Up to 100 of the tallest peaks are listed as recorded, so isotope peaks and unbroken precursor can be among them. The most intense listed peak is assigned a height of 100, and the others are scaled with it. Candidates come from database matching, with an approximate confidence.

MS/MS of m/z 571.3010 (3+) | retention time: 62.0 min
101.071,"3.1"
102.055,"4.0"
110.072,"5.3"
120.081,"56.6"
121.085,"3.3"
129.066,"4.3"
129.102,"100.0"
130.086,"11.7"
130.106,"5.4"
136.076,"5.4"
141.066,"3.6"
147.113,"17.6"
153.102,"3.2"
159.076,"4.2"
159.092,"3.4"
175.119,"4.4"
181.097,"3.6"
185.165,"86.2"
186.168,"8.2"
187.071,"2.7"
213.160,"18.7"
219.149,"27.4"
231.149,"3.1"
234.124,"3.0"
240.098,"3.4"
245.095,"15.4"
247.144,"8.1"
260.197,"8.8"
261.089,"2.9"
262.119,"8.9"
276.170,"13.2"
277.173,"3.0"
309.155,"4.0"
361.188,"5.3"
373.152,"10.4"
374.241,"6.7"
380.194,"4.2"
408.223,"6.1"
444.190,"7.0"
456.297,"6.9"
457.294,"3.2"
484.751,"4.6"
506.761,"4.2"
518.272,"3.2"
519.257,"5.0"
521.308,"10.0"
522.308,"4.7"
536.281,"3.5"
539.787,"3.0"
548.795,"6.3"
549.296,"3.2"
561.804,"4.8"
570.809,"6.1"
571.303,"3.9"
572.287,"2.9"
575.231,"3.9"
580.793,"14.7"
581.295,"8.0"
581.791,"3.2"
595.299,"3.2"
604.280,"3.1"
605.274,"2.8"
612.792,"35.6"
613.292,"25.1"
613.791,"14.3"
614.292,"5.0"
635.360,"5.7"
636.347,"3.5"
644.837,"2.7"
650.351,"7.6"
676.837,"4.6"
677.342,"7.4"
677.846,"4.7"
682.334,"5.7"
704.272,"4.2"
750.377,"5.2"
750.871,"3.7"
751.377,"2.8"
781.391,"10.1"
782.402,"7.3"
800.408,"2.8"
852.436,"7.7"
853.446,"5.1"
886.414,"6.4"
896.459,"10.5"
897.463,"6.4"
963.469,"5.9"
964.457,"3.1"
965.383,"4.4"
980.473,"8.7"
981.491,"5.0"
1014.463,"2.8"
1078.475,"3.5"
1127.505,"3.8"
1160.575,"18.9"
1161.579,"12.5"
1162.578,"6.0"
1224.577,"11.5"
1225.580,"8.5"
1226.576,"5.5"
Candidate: IVFKPM(+15.99)QAMEFNIK (0.99)
Modifications: oxidation on M6
Precursor error: -1.5 ppm
Bond coverage: 10 of 13
Precursor neutral mass: 1710.881 Da
Residues the ladder does not order: I1-V2, P5-Q7
Ion assignments: 147.113 y1+; 260.197 y2+; 374.241 y3+; 521.308 y4+; 650.351 y5+; 781.391 y6+; 852.436 y7+; 1224.577 y10+; 612.792 y10++; 676.837 y11++; 750.377 y12++; 213.160 b2+; 129.102 y1-H2O+; 130.086 y1-NH3+; 963.469 y8-NH3+; 1160.575 y10-CH4SO+; 580.793 y10-CH4SO++; 604.280 y10-NH3++; 644.837 y11-CH4SO++; 185.165 a2+; 571.303 parent+++; 219.149 int(VF-CO); 234.124 int(FN-CO); 245.095 int(PM(+15.99)); 247.144 int(VF); 261.089 int(ME); 262.119 int(FN); 276.170 int(FK); 373.152 int(PM(+15.99)Q); 444.190 int(PM(+15.99)QA); 575.231 int(PM(+15.99)QAM); 704.272 int(PM(+15.99)QAME); 101.071 Imm-Q; 102.055 Imm-E; 120.081 Imm-F; 121.085 Imm-F M+1; 130.106 y1-H2O+ M+1; 186.168 a2+ M+1; 277.173 int(FK) M+1; 522.308 y4+ M+1; 581.295 y10-CH4SO++ M+1; 581.791 y10-CH4SO++ M+2; 613.292 y10++ M+1; 613.791 y10++ M+2; 614.292 y10++ M+3; 677.342 y11++ M+1; 677.846 y11++ M+2; 853.446 y7+ M+1; 1161.579 y10-CH4SO+ M+1; 1162.578 y10-CH4SO+ M+2; 1225.580 y10+ M+1; 1226.576 y10+ M+2

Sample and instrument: The sample is from Drosophila melanogaster. Proteins were digested with trypsin. Fragmentation was carried out by HCD, with Q Exactive as the instrument.